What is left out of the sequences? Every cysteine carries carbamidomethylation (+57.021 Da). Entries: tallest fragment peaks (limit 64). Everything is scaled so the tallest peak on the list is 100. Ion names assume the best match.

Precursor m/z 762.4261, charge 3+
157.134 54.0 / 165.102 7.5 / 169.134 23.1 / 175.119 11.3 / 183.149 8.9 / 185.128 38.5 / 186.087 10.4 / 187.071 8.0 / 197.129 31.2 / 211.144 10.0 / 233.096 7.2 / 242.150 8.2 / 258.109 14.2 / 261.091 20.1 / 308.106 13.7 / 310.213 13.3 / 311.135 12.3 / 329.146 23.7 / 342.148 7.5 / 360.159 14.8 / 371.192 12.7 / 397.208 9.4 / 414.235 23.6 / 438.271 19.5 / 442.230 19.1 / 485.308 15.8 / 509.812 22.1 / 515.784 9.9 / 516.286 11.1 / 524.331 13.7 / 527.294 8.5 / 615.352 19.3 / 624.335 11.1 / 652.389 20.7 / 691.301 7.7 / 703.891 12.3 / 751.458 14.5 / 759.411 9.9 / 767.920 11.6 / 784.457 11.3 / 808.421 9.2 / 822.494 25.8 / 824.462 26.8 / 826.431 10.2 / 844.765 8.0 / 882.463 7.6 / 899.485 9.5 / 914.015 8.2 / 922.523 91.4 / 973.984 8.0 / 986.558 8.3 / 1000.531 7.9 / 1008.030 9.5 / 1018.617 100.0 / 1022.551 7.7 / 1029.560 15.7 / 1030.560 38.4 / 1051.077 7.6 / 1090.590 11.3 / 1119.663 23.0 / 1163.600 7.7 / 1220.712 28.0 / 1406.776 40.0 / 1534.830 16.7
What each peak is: y1 +R 175.119 | y4 +HIV 524.331 | y5 +Q 652.389 | y6 +V 751.458 | y7 +A 822.494 | y9 +PV 1018.617 | y9++ 509.812 | y10 +T 1119.663 | y11 +T 1220.712 | y13 +GE 1406.776 | y13++ 703.891 | y14++ +Q 767.920 | y15++ +L 824.462 | y17++ +PV 922.523 | y19++ +GA 986.558 | y20++ +E 1051.077 | b2 +AL 185.128 | b4 +EG 371.192 | b5 +A 442.230 | y14-NH3++ 759.411 | y17-NH3++ 914.015 | a2 157.134 | a5 414.235 | PV-CO internal 169.134 | QG internal 186.087 | EG internal 187.071 | PV internal 197.129 | LQ internal 242.150 | EGA internal 258.109 | PVL internal 310.213 | PVLQ internal 438.271 | PVLQGE internal 624.335
Peptide call: ALEGAPVLQGETTPVAVQHIVR
Est. probability: 0.99
Formula: C101H169N29O31
Calculated monoisotopic mass: 2284.2539 Da
Precursor error: +1.1 ppm
Matched intensity: 66%
Bond coverage: 15 of 21
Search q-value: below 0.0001
Protein match: HupV protein (hoxC, Q79IP6)
Protein's organism: Cupriavidus necator

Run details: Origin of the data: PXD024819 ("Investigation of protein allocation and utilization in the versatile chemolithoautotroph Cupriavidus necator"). organism=Cupriavidus necator H16. Bead-beating lysis in urea/TEAB, DTT reduction, chloroacetamide alkylation, Lys-C and trypsin digestion, SPE cleanup; nanoLC C18 (50 cm) 90 min gradient on Q Exactive HF, data-dependent top-8 acquisition, label-free. The sample: strain: H16 (DSM 428); genome: GCA_000009285.2; material: whole cells; setting: chemostat steady state; medium: minimal medium, ammonium limitation (fructose carbon source); dilution rate: 0.20 per hour. The protease here was trypsin. Instrument: Q Exactive HF; fragmentation: HCD.